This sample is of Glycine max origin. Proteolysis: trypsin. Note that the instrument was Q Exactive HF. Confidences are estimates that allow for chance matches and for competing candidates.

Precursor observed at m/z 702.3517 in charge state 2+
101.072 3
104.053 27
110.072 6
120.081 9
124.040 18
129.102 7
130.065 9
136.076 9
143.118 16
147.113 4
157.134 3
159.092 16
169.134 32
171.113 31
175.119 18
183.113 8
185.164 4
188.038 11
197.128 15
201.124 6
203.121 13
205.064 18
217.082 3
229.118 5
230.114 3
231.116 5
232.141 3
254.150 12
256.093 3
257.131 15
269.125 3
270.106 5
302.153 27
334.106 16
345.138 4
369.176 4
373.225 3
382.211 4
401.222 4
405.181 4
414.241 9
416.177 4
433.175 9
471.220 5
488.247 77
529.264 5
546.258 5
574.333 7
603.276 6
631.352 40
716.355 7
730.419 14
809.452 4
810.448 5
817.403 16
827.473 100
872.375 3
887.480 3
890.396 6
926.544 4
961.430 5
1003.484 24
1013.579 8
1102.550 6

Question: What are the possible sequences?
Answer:
1) AVMVWTLDPSER [confident]

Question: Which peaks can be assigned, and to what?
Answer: imm(M) 104.05 | a2 143.12 | imm(W) 159.09 | b2 171.11 | y1 175.12 | b3 302.15 | a4 373.23 | b4 401.22 | y4-NH3 471.22 | y4 488.25 | y5 603.28 | y6 716.36 | y7 817.40 | y8 1003.48 | y9 1102.55

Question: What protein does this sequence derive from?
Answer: Annexin (LOC100815639, C6TFT8), residues 76 to 87.

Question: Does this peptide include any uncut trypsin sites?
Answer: None present.

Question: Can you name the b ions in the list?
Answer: b2, b3 and b4.

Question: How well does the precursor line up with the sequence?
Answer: Taking 702.3530 as the calculated m/z, the error equals -1.9 ppm.